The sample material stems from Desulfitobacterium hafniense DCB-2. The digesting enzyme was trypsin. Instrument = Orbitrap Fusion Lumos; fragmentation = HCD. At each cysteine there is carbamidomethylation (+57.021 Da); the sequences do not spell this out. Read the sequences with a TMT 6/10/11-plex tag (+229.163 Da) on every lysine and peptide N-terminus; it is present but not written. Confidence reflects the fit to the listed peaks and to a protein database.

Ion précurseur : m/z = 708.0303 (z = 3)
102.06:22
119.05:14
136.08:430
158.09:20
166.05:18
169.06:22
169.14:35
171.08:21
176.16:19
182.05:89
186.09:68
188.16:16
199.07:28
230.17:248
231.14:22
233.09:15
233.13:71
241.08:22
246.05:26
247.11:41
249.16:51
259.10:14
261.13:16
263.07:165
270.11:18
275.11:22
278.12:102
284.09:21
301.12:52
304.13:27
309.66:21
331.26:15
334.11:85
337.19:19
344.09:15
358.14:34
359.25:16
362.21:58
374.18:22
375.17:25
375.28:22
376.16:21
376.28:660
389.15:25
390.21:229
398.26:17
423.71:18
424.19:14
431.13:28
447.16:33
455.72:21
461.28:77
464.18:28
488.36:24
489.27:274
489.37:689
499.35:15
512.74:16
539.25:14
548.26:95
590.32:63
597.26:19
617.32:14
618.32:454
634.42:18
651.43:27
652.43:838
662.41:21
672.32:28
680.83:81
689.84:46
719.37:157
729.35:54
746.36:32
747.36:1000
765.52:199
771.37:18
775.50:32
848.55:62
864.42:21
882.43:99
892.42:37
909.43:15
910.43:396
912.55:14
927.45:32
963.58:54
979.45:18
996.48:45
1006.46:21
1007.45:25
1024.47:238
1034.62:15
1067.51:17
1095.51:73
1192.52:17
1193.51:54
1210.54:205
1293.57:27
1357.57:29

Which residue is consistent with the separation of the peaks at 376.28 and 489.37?
Spacing 113.09 -> leucine or isoleucine (L/I), residue mass 113.08.

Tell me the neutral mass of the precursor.
2121.069 Da, calculated as (m/z − 1.00728) × 3.

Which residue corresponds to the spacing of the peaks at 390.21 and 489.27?
Gap: 99.06 | Match: valine (V) | Residue mass: 99.07

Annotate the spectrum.
376.28 y1 +K, 489.37 y2 +L, 652.43 y3 +Y, 765.52 y4 +I, 912.55 y5 +M[Oxidation], 390.21 b1 +C, 489.27 b2 +V, 618.32 b3 +E, 747.36 b4 +E, 910.43 b5 +Y, 1024.47 b6 +N, 1095.51 b7 +A, 1210.54 b8 +D, 1357.57 b9 +M[Oxidation], 359.25 y1-NH3, 634.42 y3-H2O, 848.55 y5-CH4SO, 963.58 y6-CH4SO, 1034.62 y7-CH4SO, 729.35 b4-H2O, 892.42 b5-H2O, 1006.46 b6-H2O, 1007.45 b6-NH3, 1192.52 b8-H2O, 1193.51 b8-NH3, 1293.57 b9-CH4SO, 362.21 a1, 461.28 a2, 590.32 a3, 719.37 a4, 882.43 a5, 996.48 a6, 1067.51 a7, 158.09 internal NA-CO, 186.09 internal NA, 233.13 internal M[Oxidation]I-CO, 241.08 internal EE-H2O, 259.10 internal EE, 261.13 internal M[Oxidation]I, 263.07 internal DM[Oxidation], 278.12 internal YN, 301.12 internal NAD, 334.11 internal ADM[Oxidation], 376.16 internal DM[Oxidation]I, 424.19 internal M[Oxidation]IY, 464.18 internal YNAD, 102.06 imm E, 136.08 imm Y, 230.17 intact tag

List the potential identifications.
1. CVEEYNADM[Oxidation]IYLK (confidence 0.99)

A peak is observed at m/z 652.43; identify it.
The peak at m/z 652.43 is the ion y3, which here means the last 3 residues (YLK), charge 1+.

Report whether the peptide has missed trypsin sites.
There are none.